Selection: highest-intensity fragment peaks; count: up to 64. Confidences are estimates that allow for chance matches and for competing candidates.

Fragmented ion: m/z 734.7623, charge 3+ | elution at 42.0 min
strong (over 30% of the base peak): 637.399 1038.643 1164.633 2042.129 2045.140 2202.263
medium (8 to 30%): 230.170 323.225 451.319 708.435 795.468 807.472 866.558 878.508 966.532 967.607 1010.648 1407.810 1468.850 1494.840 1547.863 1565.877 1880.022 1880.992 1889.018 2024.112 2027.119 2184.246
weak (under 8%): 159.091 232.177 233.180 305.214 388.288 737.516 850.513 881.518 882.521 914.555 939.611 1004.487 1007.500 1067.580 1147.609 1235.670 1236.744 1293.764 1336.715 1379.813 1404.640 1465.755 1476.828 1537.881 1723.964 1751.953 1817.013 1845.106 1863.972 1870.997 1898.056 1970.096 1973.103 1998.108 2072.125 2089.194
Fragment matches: 2202.263 = precursor; 1038.643 = b4; 1164.633 = y8; 637.399 = y2; 451.319 = y1; 967.607 = b3; 1494.840 = b9; 1565.877 = b10; 708.435 = y3; 1407.810 = b8; 1010.648 = a4; 795.468 = y4; 866.558 = b2; 966.532 = y6; 1547.863 = b10-18; 1236.744 = b6; 737.516 = b1; 305.214 = tag ion; 1336.715 = y10; 1476.828 = b9-18; 1293.764 = b7; 1537.881 = a10; 939.611 = a3; 1067.580 = y7; 1751.953 = b11; 1147.609 = y8-17; 1723.964 = a11; 1379.813 = a8; 1465.755 = y11; 1235.670 = y9; 159.091 = imm W
Leading candidate: (tmtpro)-K(tmtpro)ETAPTGNSAWK(tmtpro)
P(correct): 0.99
PTMs: a TMTpro tag on the N-terminus, a TMTpro tag on K1 and a TMTpro tag on K12 | Error: +1.1 ppm | Share of listed intensity explained: 52% | Precursor neutral mass: 2201.265 Da

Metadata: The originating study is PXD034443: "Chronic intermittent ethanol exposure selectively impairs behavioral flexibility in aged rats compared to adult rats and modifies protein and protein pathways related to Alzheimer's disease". Biological source: Rattus norvegicus. The sample: material: hippocampus; time: aged (70 weeks old at start); tmt mix: ethanol gavage and water gavage rats; fraction: 11. Proteolytic enzyme: trypsin. Instrument: Q Exactive HF.